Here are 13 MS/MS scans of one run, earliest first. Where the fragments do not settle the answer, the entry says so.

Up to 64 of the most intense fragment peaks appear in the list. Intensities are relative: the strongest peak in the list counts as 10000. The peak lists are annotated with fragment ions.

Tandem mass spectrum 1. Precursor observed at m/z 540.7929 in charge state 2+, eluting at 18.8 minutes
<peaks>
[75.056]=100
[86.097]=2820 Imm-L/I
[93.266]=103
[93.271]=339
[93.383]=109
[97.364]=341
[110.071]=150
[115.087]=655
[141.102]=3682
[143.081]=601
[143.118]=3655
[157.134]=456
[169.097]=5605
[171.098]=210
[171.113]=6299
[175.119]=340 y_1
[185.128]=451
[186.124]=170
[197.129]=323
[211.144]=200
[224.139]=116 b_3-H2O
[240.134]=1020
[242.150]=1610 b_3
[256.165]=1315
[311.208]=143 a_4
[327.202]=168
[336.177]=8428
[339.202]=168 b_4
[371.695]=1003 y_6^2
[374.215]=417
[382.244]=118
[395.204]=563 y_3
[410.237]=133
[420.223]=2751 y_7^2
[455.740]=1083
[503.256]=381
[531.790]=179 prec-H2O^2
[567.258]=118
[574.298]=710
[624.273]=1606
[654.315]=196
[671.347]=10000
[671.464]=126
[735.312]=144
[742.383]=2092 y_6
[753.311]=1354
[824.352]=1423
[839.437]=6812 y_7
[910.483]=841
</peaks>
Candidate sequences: {"AGLPFVTYGR": "25%"}
Further peaks fit a co-eluting peptide: AALAEGGDYGR (2+, m/z 540.26): b_2 143.08, b_3 256.17, b_4 327.20, y_6 624.27, y_7 753.31, y_8 824.35

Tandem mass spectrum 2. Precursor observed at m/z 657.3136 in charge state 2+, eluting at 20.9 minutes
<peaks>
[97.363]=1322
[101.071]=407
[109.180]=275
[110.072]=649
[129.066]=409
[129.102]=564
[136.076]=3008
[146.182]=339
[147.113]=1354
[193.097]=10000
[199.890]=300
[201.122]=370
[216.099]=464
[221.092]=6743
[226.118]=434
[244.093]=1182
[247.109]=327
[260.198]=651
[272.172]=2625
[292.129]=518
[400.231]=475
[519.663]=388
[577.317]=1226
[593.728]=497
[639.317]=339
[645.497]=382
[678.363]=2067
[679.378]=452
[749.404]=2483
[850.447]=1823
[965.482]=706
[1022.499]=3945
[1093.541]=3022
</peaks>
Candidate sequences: unidentified

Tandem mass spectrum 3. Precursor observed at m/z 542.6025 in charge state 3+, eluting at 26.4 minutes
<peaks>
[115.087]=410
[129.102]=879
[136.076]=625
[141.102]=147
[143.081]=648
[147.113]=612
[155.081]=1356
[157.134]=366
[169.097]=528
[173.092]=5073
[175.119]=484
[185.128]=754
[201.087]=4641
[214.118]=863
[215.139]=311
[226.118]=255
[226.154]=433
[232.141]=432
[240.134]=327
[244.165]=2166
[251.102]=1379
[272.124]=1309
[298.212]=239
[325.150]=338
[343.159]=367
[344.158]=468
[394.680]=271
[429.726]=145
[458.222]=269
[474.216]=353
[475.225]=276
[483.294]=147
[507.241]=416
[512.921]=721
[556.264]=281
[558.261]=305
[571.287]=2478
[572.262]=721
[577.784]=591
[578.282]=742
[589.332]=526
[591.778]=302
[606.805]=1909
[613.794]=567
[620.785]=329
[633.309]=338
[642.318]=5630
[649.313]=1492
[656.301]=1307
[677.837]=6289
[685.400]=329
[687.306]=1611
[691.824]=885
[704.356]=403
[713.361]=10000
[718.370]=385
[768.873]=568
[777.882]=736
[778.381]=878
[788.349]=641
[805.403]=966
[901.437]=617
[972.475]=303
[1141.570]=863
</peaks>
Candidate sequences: unknown

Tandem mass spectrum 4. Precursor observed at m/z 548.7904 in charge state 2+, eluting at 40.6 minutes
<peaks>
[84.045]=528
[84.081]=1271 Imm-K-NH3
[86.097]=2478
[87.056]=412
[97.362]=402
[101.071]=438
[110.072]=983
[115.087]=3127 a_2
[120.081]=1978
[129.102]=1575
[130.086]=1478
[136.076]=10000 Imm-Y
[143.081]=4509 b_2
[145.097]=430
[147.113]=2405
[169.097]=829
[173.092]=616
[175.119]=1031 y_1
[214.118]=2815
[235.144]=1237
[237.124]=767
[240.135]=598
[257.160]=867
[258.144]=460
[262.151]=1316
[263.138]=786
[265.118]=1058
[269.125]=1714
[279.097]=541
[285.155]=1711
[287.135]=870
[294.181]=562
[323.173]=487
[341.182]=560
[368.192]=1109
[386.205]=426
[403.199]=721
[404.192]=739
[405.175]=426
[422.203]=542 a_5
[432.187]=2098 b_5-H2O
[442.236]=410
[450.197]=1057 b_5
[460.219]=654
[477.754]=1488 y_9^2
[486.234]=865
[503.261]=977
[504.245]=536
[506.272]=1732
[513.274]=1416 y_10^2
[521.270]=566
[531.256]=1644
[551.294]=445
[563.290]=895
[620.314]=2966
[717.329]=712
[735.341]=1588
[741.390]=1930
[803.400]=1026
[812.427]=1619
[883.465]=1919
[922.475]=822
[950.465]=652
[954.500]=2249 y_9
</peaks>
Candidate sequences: {"AAGYSKVSTGR": "55%"}

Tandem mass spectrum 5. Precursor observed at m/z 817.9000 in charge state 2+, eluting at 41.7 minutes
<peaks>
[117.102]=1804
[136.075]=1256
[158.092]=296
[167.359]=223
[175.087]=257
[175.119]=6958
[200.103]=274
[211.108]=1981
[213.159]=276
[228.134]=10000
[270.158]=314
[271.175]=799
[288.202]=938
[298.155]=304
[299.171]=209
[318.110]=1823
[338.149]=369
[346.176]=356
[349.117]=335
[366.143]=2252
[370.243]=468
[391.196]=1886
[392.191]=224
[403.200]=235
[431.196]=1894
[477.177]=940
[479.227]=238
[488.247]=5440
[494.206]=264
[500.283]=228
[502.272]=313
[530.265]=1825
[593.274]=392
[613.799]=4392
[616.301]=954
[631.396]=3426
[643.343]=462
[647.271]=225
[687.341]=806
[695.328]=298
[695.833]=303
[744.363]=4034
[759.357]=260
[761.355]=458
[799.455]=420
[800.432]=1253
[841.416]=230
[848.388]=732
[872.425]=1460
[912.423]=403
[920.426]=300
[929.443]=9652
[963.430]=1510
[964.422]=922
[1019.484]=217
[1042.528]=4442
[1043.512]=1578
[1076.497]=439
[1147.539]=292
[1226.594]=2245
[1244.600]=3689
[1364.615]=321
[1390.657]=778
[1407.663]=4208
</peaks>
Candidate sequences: no reliable match

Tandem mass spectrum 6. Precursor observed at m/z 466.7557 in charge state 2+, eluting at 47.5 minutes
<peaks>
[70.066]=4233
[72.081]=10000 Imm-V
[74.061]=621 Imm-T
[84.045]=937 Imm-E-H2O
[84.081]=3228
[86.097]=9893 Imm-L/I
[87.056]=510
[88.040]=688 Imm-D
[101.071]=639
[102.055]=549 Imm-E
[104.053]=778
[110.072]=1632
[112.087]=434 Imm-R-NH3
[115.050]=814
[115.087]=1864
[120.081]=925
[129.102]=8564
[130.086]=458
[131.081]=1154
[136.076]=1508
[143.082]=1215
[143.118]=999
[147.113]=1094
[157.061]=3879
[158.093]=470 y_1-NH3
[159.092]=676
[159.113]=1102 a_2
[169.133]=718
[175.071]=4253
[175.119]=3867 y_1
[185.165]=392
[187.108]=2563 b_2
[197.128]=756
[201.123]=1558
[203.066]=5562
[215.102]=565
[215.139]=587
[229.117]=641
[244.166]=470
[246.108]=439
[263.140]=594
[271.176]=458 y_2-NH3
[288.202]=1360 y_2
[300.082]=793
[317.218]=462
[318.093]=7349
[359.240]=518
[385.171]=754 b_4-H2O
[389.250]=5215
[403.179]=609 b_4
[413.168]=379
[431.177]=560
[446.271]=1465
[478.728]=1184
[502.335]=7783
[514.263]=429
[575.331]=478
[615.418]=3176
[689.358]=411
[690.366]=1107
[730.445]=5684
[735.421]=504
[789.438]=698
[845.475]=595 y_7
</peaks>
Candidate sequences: {"SVDTEIIR": "60%", "SSLDEILR": "10%"}
Different peptides fit this precursor.

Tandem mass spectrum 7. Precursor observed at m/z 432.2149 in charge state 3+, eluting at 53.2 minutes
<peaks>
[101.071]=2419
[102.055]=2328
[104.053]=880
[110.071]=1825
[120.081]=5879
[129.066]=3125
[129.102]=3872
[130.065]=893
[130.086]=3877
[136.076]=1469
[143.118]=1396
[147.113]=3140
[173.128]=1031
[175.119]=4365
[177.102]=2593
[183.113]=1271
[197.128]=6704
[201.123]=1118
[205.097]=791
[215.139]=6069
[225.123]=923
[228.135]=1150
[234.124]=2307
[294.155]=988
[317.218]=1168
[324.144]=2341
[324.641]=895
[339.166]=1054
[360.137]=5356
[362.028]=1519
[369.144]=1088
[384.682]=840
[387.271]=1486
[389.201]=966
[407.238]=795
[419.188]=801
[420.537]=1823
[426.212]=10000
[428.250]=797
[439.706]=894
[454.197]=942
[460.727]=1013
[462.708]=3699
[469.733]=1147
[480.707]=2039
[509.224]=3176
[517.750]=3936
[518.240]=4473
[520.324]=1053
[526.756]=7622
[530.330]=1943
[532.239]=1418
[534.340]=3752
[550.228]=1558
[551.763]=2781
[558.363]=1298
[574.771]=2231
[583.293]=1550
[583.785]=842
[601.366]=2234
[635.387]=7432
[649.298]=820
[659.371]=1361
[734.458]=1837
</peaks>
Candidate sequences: none found
Some peaks fit a peptide that may have been co-isolated: GAVTFLVR (2+, m/z 431.76): b_2 129.07, y_1 175.12, b_3 228.14, y_3 387.27, y_4 534.34, y_5 635.39, y_6 734.46

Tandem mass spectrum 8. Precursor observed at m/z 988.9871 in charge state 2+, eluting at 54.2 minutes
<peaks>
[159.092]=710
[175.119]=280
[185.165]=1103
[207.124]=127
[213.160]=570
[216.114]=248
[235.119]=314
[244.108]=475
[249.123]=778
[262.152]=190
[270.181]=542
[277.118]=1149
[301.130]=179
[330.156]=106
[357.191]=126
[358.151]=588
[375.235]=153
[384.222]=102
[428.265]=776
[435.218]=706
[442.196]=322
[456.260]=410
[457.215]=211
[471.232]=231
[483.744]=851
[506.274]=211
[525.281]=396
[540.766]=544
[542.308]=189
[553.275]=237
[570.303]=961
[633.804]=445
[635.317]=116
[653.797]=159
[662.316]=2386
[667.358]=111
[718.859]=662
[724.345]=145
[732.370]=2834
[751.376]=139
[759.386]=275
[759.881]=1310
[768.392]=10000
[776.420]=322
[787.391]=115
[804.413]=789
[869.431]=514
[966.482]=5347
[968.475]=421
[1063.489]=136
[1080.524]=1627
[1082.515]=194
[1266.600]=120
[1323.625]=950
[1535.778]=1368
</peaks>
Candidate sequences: no confident match

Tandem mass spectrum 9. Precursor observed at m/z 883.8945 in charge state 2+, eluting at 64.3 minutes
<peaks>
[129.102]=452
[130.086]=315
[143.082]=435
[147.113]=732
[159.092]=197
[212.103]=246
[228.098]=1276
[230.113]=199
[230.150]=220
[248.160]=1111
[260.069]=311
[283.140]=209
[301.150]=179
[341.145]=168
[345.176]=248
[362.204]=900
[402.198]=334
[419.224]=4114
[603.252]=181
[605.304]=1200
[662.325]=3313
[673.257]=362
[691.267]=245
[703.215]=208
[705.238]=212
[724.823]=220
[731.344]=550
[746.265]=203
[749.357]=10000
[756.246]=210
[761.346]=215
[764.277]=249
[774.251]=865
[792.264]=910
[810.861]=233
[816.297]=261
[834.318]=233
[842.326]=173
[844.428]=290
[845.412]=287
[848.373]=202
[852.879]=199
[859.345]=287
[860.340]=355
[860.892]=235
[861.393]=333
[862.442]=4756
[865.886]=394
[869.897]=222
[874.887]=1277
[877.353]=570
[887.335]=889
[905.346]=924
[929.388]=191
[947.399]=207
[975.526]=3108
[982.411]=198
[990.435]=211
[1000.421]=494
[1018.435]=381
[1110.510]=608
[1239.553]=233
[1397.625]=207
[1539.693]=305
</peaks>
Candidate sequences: no confident match

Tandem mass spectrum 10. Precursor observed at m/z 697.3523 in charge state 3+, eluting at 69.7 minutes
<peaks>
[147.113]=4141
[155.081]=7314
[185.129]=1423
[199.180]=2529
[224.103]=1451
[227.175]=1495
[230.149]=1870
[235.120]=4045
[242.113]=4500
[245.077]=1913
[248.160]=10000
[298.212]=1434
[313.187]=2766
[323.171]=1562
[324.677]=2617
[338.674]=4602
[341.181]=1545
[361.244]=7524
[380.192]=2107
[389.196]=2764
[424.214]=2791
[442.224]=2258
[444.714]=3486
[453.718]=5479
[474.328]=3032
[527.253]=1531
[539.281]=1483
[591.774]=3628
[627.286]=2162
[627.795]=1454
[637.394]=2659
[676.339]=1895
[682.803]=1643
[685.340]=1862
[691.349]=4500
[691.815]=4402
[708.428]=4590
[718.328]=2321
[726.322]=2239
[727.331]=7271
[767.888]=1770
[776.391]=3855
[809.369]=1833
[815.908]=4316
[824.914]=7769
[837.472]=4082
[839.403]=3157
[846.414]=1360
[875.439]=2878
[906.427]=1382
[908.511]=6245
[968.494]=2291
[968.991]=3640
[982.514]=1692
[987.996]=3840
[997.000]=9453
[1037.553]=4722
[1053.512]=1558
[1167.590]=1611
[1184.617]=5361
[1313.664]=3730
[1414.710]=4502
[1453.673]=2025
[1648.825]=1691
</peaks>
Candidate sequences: none found

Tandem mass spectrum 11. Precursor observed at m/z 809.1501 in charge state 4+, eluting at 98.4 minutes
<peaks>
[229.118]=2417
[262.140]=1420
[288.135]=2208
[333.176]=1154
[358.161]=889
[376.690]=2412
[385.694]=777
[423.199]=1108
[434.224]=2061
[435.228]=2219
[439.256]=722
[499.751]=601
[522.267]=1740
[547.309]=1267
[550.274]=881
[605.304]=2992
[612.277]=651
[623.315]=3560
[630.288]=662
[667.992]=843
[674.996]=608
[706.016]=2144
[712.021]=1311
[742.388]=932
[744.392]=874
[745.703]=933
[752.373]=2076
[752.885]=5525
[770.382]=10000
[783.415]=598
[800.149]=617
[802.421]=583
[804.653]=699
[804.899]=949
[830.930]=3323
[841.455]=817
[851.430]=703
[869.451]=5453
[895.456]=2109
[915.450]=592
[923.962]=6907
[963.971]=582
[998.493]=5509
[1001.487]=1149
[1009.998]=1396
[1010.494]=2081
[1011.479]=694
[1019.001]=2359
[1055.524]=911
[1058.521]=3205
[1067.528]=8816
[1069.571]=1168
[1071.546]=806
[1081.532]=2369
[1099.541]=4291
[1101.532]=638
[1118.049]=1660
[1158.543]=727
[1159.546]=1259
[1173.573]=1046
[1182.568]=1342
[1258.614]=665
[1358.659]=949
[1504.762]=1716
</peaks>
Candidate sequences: no peptide assigned

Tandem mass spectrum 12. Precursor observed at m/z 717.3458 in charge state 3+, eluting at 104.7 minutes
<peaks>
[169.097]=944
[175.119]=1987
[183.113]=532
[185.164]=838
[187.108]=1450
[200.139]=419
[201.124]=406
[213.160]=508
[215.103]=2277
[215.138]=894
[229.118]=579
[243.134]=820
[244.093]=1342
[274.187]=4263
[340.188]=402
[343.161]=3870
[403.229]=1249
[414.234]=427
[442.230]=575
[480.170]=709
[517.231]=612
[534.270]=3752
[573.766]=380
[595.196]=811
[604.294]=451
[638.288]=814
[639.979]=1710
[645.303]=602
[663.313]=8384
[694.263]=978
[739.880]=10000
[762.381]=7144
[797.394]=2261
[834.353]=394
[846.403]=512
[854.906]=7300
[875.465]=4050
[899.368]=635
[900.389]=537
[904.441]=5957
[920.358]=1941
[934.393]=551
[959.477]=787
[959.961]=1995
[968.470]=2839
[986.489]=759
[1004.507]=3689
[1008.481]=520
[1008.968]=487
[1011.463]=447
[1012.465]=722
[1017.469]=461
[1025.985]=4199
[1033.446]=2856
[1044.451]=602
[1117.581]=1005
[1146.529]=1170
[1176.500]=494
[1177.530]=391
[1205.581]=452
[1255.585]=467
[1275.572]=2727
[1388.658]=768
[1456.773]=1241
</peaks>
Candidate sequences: none found

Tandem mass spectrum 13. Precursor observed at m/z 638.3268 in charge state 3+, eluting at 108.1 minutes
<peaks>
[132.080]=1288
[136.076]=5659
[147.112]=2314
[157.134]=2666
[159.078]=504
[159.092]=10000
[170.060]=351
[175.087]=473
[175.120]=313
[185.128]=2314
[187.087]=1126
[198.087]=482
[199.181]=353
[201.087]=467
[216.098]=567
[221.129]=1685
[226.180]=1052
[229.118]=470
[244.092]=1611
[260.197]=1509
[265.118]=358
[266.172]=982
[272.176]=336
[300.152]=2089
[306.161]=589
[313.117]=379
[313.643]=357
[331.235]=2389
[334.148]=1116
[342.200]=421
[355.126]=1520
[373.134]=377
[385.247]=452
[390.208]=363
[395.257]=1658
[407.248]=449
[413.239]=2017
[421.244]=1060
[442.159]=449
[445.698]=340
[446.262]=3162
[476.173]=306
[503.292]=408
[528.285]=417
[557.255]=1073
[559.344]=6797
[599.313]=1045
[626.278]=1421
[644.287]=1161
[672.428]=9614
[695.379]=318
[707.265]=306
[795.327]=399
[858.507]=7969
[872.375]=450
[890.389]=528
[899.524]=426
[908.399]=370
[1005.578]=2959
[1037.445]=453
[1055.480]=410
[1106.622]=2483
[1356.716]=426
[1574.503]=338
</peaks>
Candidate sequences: no confident match

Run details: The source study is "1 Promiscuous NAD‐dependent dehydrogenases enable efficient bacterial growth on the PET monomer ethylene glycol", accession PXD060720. The specimen is from Paracoccus denitrificans SD1. Digestion of the proteins employed trypsin. Acquisition: HCD on Orbitrap Exploris 480.